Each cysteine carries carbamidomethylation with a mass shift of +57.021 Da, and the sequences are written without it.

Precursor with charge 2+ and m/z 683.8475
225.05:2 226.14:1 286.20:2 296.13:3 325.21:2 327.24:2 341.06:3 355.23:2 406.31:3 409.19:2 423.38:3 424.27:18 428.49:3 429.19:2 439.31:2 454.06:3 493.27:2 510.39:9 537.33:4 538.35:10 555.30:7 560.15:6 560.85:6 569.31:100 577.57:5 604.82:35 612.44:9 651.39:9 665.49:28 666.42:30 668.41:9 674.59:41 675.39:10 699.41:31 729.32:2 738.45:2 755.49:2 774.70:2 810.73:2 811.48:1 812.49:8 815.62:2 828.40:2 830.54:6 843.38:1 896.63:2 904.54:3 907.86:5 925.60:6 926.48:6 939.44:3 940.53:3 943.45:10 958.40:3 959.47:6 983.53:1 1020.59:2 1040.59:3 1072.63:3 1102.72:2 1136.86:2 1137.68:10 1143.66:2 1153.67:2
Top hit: ASAPNNISGMPTAK(+8), confident, 99%
Chemical formula: C50[13C]6H95N15[15N]2O20S
Precursor mass error: +0.2 ppm
Matched intensity: 60%
Bond coverage: 6 of 13
Protein match: Acriflavin resistance protein (NWMN_2162, A0A0H3K9Y3)
Protein's organism: Staphylococcus aureus
Interpreted peaks:
225.05 2 unknown
226.14 1 unknown
286.20 2 unknown
296.13 3 unknown
325.21 2 unknown
327.24 2 unknown
341.06 3 unknown
355.23 2 unknown
406.31 3 y4-H2O+
409.19 2 unknown
423.38 3 b5-H2O+
424.27 18 y4+ or b5-NH3+
428.49 3 unknown
429.19 2 unknown
439.31 2 unknown
454.06 3 unknown
493.27 2 unknown
510.39 9 unknown
537.33 4 unknown
538.35 10 y5-NH3+ or b6-NH3+
555.30 7 unknown
560.15 6 unknown
560.85 6 unknown
569.31 100 y11++
577.57 5 unknown
604.82 35 y12++
612.44 9 y6+
651.39 9 b7-NH3+
665.49 28 unknown
666.42 30 unknown
668.41 9 b7+
674.59 41 parent-H2O++
675.39 10 unknown
699.41 31 y7+
729.32 2 unknown
738.45 2 b8-NH3+
755.49 2 b8+
774.70 2 unknown
810.73 2 unknown
811.48 1 unknown
812.49 8 y8+
815.62 2 unknown
828.40 2 unknown
830.54 6 unknown
843.38 1 unknown
896.63 2 unknown
904.54 3 unknown
907.86 5 unknown
925.60 6 b10-H2O+
926.48 6 unknown
939.44 3 unknown
940.53 3 unknown
943.45 10 b10+
958.40 3 unknown
959.47 6 unknown
983.53 1 unknown
1020.59 2 unknown
1040.59 3 unknown
1072.63 3 unknown
1102.72 2 unknown
1136.86 2 unknown
1137.68 10 y11+
1143.66 2 unknown
1153.67 2 unknown

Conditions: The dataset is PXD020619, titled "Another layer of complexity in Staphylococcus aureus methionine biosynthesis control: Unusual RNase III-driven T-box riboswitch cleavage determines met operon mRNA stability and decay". Sample source (organism): Staphylococcus aureus subsp. aureus str. Newman. The sample: strain: Newman; material: cells; medium: chemically defined medium without methionine; treatment: methionine addition after methionine deprivation; dose: 10 mM methionine. Digestion of the proteins employed trypsin. Fragment tolerance: 0.5 m/z.